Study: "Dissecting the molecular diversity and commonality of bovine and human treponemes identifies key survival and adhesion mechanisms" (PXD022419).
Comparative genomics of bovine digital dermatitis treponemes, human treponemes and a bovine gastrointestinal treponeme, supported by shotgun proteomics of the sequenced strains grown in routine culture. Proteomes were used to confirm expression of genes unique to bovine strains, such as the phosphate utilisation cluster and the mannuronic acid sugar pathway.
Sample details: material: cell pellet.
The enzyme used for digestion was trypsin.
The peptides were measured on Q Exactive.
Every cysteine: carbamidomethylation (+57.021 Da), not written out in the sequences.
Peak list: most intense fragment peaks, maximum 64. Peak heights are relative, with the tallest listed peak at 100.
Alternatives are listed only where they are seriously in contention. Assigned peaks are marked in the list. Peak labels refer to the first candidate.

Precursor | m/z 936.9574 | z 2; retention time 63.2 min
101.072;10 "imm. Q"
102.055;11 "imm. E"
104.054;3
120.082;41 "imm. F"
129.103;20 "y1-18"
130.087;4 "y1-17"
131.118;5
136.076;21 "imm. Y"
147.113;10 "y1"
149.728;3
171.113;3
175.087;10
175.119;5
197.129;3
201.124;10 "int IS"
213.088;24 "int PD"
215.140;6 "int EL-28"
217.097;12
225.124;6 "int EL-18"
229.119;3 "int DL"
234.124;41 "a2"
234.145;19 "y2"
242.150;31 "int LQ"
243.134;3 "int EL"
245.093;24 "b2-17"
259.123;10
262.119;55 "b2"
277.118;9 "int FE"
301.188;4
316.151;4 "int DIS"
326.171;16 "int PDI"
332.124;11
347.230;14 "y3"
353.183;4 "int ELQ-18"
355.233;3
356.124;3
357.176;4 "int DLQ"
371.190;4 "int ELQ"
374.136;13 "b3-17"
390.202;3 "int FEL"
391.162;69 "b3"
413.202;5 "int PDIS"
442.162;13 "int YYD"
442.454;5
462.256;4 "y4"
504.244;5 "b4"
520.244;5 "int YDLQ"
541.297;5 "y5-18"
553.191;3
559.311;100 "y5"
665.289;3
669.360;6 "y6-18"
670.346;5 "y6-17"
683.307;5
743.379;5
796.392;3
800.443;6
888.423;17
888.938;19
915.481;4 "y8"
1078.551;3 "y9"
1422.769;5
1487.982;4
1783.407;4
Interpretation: NFELQYYDLQPDISK [high, 99%]
PTMs: none
Calculated mass: 1871.8941 Da
Mass error: +3.3 ppm
Matched intensity: 80%
Protein match: Single-stranded-DNA-specific exonuclease RecJ (recJ, A0A0B7GSF0)
Residues: 288-302
Order not shown by the fragments: N1-F2, Q5-Y6, D8-Q10